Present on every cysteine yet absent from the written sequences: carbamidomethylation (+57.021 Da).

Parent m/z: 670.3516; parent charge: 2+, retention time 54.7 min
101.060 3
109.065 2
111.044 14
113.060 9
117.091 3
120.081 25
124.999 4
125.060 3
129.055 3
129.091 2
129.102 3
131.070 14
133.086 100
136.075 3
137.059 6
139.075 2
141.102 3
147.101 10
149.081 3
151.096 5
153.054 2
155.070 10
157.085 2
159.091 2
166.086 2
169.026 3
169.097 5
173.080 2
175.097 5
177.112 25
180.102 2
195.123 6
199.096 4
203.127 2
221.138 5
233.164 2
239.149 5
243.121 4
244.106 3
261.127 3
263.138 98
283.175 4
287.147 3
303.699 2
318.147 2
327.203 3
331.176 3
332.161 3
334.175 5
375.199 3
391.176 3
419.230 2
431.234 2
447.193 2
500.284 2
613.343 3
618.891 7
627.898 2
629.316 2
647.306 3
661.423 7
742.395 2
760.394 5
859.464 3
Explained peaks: imm. F 120.081, y1 166.086, b2 261.127, y2 263.138, int M[Oxidation]AV 318.147, b3 332.161, y3 334.175, b4 431.234, int M[Oxidation]AVE 447.193, b6 647.306, b7-18 742.395, b7 760.394, b8 859.464
Sequence: LM[Oxidation]AVESLVFAPF, 99%
Theoretical neutral mass: 1338.6894 Da
Mass error: -0.5 ppm
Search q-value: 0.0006
Measured neutral mass: 1338.689 Da
Cleavage: one end was not made by the enzyme
Residues the ladder does not order: L1-M2, E5-S6

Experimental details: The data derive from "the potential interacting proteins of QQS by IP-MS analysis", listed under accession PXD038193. In terms of species, the sample is from Arabidopsis thaliana. Experimental condition: material: anthers; time: flower stage 12-15; genotype: wild type; extract: anti-FLAG immunoprecipitation. Digestion was done with trypsin. For these measurements the instrument was LTQ and fragmentation was done by HCD.